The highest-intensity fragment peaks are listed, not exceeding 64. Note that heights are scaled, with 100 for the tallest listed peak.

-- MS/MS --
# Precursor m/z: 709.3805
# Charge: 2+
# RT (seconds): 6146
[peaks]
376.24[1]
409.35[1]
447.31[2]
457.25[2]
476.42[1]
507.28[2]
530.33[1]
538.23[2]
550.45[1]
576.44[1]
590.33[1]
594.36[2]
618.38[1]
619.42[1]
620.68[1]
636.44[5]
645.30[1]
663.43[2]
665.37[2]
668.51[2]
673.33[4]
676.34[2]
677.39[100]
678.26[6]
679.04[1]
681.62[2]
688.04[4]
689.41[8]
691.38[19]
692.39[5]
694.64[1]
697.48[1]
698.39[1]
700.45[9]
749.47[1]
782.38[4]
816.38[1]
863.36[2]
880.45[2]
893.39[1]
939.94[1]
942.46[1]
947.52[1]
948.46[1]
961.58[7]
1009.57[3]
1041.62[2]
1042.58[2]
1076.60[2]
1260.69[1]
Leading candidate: NNLDPDLPYK(+229.16)
Estimated confidence: 65%
Peak annotations: {"700.45": "p-H2O++", "961.58": "y6", "636.44": "y3", "782.38": "b7", "457.25": "b4"}

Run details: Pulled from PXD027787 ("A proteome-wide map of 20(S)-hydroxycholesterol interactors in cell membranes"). The specimen is from Mus musculus. Conditions of this sample: strain: NIH3T3; material: cell lysate; extract: biotinylated 20(S)-hydroxycholesterol probe pulldown; method: TMT6plex labelling, real-time search. The protein sample was treated with trypsin for digestion. Precursor fragmentation: CID. Fragments were measured at unit resolution, so match them within 0.5 m/z.